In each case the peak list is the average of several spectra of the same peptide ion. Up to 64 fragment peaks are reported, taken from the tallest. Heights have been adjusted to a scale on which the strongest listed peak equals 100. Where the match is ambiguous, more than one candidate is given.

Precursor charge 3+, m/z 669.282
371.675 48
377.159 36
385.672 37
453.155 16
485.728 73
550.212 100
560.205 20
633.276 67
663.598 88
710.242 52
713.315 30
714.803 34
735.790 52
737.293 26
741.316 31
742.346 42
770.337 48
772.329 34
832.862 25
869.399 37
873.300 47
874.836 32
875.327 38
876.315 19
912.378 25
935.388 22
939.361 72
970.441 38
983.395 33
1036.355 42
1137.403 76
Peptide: KEDYPHVTYYC[+57.0215]PHC[+57.0215]H
Certainty: 99%
Modified residues: carbamidomethylation on C11 and carbamidomethylation on C14
Molecular formula: C89H120N24O26S2
Calculated monoisotopic mass: 2004.8247 Da
Share of listed intensity explained: 76%
Cleavages seen: 11 of 14
Residues the ladder does not order: D3-Y4, H13-H15
Marked peaks: 550.212 is y4 | 663.598 is p-NH3+++ | 1137.403 is y8 | 485.728 is b8++ | 939.361 is y14++ | 633.276 is b5 | 735.790 is y11++ | 710.242 is y5 | 770.337 is b6 | 873.300 is y6 | 1036.355 is y7 | 742.346 is a6 | 875.327 is y13++ isotope | 970.441 is b8 | 869.399 is b7 | 385.672 is b6++ | 377.159 is b6-NH3++ | 874.836 is y13++ | 560.205 is y8-H2O++ | 453.155 is y3

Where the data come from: Sample species: Zea mays. How were the ions fragmented? By CID.